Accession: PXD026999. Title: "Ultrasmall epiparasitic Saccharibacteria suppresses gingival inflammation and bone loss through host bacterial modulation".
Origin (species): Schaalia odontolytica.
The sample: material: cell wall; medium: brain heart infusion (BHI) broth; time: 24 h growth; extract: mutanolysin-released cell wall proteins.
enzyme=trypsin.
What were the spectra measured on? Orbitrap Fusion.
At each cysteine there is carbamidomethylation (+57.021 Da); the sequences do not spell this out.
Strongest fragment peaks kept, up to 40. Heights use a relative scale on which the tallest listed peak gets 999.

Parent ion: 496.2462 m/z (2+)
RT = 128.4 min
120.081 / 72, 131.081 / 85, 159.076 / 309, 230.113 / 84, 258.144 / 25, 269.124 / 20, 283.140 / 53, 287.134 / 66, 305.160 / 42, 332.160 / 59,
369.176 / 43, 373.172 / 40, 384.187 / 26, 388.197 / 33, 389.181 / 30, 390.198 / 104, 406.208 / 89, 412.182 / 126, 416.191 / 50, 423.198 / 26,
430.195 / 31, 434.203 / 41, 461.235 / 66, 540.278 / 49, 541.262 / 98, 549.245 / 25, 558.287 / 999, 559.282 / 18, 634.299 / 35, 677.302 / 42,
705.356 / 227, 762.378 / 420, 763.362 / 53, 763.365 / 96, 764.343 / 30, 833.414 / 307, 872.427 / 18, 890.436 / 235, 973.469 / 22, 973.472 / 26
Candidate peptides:
- TGAGFPANEK (99%)
Mods: none | Chemical formula: C43H66N12O15 | Theoretical neutral mass: 990.4771 Da | Mass error: +0.8 ppm | Share of listed intensity explained: 85% | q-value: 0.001 | Measured neutral mass: 990.478 Da
Matched peaks: {"120.081": "imm. F", "131.081": "a2", "159.076": "b2", "230.113": "b3", "258.144": "y2-H2O", "269.124": "b4-H2O", "283.140": "int(PAN)", "287.134": "b4", "373.172": "y3-NH3", "390.198": "y3", "406.208": "a5", "412.182": "int(PANE)", "416.191": "b5-H2O", "434.203": "b5", "461.235": "y4", "540.278": "y5-H2O", "541.262": "y5-NH3", "558.287": "y5", "705.356": "y6", "762.378": "y7", "833.414": "y8", "872.427": "y9-H2O", "890.436": "y9"}